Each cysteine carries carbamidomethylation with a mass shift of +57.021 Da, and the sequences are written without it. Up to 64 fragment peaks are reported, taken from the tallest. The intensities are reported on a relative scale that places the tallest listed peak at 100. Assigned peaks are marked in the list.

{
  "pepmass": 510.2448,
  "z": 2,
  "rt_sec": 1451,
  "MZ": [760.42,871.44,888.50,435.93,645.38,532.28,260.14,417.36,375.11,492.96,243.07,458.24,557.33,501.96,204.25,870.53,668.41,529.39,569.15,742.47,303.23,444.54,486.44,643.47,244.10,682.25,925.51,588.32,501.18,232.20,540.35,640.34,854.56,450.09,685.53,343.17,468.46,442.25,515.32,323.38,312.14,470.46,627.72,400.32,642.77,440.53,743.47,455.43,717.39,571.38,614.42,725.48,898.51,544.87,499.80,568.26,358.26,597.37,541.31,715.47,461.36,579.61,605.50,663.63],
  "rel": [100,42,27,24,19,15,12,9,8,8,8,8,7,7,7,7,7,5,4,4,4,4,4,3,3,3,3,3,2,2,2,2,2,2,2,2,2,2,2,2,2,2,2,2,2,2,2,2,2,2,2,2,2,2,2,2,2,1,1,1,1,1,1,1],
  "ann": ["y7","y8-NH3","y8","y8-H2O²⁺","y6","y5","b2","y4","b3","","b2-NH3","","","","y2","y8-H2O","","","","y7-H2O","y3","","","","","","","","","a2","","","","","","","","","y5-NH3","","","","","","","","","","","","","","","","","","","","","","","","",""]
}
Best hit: MQDIDNVGK (0.99)
Cleavages seen: 7 of 8 | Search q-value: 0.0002 | Order taken from the database: G8-K9

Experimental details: Sample details: run type: fraction series; organism: Candidatus Nanohaloarchaeum antarcticus with Halorubrum lacusprofundi (enrichment co-culture); material: cells (whole cell protein extract); extract: SDS-PAGE gel slice, in-gel trypsin digest; fraction: gel slice 95-175 kDa. Cleaved with trypsin. The peptides were measured on Orbitrap Fusion Lumos. Fragments were measured at unit resolution, so match them within 0.5 m/z.